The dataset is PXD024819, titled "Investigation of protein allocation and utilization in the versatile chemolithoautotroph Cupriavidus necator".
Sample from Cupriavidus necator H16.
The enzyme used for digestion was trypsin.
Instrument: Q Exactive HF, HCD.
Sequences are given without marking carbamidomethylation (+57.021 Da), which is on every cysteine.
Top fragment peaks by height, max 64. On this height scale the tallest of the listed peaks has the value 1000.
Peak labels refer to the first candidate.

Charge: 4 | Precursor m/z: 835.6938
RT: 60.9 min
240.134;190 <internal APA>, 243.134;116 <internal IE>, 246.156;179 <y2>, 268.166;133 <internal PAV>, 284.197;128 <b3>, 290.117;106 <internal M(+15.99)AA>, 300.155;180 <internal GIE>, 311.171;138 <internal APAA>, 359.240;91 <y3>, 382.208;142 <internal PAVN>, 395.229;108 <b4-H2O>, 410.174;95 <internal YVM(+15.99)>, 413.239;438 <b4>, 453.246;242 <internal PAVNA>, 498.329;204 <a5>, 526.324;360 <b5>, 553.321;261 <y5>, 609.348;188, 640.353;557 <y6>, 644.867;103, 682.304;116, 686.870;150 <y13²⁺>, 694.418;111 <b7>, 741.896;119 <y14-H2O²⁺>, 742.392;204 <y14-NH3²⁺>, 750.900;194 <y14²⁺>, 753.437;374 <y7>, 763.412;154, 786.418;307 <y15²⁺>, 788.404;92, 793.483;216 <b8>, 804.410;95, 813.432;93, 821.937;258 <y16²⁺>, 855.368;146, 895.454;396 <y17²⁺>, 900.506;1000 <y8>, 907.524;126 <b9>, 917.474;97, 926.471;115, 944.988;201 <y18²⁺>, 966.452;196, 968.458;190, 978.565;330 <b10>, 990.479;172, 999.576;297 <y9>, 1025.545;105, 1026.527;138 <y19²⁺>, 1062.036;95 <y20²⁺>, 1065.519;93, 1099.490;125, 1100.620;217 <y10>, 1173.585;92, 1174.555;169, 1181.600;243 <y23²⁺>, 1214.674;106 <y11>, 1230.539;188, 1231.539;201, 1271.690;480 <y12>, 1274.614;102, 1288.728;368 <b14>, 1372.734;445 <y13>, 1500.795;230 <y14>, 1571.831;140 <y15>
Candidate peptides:
- LGIELPAVNAPAAAYVM(+15.99)AAQTGNTVFLSGHIAR, secure
Modified residues: oxidation on M17
Molecular formula: C149H239N41O44S
Matched intensity: 79%
Bond coverage: 25 of 32
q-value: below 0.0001
Protein: Putative translation initiation inhibitor (Endoribonuclease), YjgF-family (H16_A2660, Q0K8D1)
Measured neutral mass: 3338.746 Da